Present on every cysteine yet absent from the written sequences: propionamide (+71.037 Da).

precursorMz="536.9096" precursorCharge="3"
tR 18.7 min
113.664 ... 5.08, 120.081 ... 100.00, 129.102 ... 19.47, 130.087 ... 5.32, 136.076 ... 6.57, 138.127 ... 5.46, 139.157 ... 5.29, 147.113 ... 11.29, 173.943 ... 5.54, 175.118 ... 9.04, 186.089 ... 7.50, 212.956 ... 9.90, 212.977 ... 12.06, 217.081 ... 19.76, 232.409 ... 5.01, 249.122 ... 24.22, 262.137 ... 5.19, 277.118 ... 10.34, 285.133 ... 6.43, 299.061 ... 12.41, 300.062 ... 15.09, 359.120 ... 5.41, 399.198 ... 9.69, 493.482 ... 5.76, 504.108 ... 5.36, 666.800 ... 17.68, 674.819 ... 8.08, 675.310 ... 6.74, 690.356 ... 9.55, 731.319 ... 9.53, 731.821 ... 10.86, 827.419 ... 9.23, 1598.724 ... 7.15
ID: FEDENFHYKHDK
Reliability: confident, 99%
Theoretical neutral mass: 1607.7005 Da
Matched intensity: 64%
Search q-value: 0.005
Fragment ions: 120.081 (imm. F) | 129.102 (y1-H2O) | 130.087 (y1-NH3) | 136.076 (imm. Y) | 147.113 (y1) | 249.122 (a2) | 262.137 (y2) | 277.118 (b2) | 285.133 (FH internal) | 359.120 (DEN internal) | 399.198 (y3) | 666.800 (y10²⁺) | 690.356 (y5) | 731.319 (y11²⁺) | 731.821 (y11²⁺ 13C) | 827.419 (y6)

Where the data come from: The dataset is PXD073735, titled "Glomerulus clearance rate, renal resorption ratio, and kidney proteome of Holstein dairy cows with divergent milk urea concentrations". The biological source of the sample is Bos taurus. Protease: trypsin. The instrument was Q Exactive HF.